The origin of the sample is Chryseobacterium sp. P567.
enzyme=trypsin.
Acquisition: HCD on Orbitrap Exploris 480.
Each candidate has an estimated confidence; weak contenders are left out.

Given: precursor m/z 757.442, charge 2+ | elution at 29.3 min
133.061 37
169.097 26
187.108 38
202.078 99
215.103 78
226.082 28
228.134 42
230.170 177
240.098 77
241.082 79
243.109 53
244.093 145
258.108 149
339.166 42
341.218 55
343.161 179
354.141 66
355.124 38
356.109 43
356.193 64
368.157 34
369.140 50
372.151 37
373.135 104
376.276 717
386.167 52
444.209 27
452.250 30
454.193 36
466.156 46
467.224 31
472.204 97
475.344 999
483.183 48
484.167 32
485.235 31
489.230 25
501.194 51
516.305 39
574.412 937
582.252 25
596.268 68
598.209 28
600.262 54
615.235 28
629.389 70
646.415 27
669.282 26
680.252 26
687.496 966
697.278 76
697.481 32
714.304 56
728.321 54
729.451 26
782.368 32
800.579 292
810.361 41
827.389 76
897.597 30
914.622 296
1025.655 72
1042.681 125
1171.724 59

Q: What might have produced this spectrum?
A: VDQEQNLLVVK(+229.16) (99%)

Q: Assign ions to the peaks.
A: 187.11 a2 | 215.10 b2 | 228.13 internal NL | 230.17 cleaved tag | 240.10 internal QE-H2O | 243.11 internal QN | 244.09 internal DQ | 258.11 internal QE | 341.22 internal NLL | 343.16 b3 | 354.14 internal EQN-H2O | 355.12 internal DQE-H2O | 356.19 internal QNL | 368.16 internal QEQ-H2O | 372.15 internal EQN | 373.14 internal DQE | 376.28 y1 | 386.17 internal QEQ | 444.21 a4 | 454.19 b4-H2O | 472.20 b4 | 475.34 y2 | 485.24 internal EQNL | 501.19 internal DQEQ | 574.41 y3 | 582.25 b5-H2O | 600.26 b5 | 687.50 y4 | 697.28 b6-NH3 | 714.30 b6 | 800.58 y5 | 810.36 b7-NH3 | 827.39 b7 | 897.60 y6-NH3 | 914.62 y6 | 1025.66 y7-NH3 | 1042.68 y7 | 1171.72 y8

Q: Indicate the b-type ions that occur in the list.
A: b2, b3, b4, b5, b6 and b7.

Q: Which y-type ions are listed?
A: y1, y2, y3, y4, y5, y6, y7 and y8.